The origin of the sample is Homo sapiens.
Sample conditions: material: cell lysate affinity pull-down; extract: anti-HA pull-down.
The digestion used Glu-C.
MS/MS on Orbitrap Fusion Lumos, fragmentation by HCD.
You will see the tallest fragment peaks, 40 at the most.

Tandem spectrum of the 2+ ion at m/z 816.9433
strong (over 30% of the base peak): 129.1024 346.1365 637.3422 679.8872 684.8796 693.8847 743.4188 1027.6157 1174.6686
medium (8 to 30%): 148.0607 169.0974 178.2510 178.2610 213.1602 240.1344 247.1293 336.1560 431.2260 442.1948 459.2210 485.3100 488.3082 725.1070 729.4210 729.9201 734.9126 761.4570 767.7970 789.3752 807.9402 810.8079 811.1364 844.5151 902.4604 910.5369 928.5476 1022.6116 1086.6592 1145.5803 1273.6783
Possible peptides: {"SSGNISKDLKDKIVE": "99%"}
Calculated monoisotopic mass: 1631.8730 Da
Share of listed intensity explained: 63%
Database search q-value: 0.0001
Taxon: Homo sapiens
Observed mass: 1631.872 Da
Order not fixed by the main ion series: G3-N4, S6-D8, K10-D11
Labelled peaks: y(1) 148.0607 | internal IV 213.1602 | y(2) 247.1293 | b(4) 346.1365 | a(5) 431.2260 | b(5)-NH3 442.1948 | b(5) 459.2210 | internal KDLK 485.3100 | y(4) 488.3082 | b(12)^2+ 637.3422 | b(13)-H2O^2+ 684.8796 | b(13)^2+ 693.8847 | y(13)^2+ 729.9201 | b(14)-NH3^2+ 734.9126 | b(14)^2+ 743.4188 | b(8) 789.3752 | precursor-H2O^2+ 807.9402 | y(7) 844.5151 | b(9) 902.4604 | b(11) 1145.5803 | y(10) 1174.6686 | b(12) 1273.6783